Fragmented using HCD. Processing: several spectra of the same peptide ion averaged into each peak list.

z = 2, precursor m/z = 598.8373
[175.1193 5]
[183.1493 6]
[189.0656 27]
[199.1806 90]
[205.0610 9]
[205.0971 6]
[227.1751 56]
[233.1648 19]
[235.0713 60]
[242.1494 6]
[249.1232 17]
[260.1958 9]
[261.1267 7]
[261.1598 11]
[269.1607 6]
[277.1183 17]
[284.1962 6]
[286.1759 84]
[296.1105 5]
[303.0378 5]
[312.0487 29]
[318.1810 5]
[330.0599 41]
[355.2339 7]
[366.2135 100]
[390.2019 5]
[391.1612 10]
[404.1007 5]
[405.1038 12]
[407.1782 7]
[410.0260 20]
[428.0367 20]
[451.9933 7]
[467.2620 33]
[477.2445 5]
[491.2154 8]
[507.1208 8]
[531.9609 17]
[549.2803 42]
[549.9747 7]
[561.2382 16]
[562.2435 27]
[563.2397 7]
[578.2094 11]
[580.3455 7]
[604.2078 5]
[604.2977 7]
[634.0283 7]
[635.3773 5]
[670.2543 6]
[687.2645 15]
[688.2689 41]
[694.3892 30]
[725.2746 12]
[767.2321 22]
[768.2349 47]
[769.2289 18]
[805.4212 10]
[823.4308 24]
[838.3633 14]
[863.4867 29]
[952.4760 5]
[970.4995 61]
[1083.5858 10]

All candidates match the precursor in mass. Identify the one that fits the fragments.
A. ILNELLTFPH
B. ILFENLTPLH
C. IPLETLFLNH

B, ILFENLTPLH.

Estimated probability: 99%
Ions assigned:
199.1806  a_2
227.1751  b_2
269.1607  y_2
366.2135  y_3
390.2019  LFE internal
391.1612  FEN internal
467.2620  y_4
477.2445  y_8-NH3²⁺
580.3455  y_5
694.3892  y_6
805.4212  y_7-H2O
823.4308  y_7
970.4995  y_8
1083.5858  y_9